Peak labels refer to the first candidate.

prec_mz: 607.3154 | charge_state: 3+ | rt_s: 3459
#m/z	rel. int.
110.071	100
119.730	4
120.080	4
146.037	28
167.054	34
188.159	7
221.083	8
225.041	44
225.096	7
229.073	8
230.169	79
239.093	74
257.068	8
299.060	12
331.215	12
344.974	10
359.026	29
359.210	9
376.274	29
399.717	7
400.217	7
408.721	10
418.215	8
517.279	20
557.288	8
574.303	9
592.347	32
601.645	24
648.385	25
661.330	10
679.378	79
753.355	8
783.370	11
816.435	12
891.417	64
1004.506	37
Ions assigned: immonium H (110.071); HS internal (225.096); tag ion (230.169); a1 (331.215); b1 (359.210); y1 (376.274); y5-18^2 (399.717); y5-18^2 iso1 (400.217); y5^2 (408.721); b3 (517.279); b4 (574.303); y3 (592.347); p-17^3 (601.645); b5 (661.330); y4 (679.378); y5 (816.435); b7 (891.417); b8 (1004.506)
Putative peptide: [+229.1629]-EASGSTELHSSEK[+229.1629]
Estimated probability: 0.99
Mods: a TMT 6/10/11-plex tag on the N-terminus and a TMT 6/10/11-plex tag on K13
Molecular formula: C70[13C]8H128N18[15N]2O29
Monoisotopic mass: 1818.9365 Da
Precursor error: -6.7 ppm
Matched intensity: 62%
Protein's organism: Rattus norvegicus
Neutral mass: 1818.924 Da

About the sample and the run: Organisms in this study: Mus musculus and Rattus norvegicus. Proteolysis: trypsin. Which instrument? Q Exactive HF.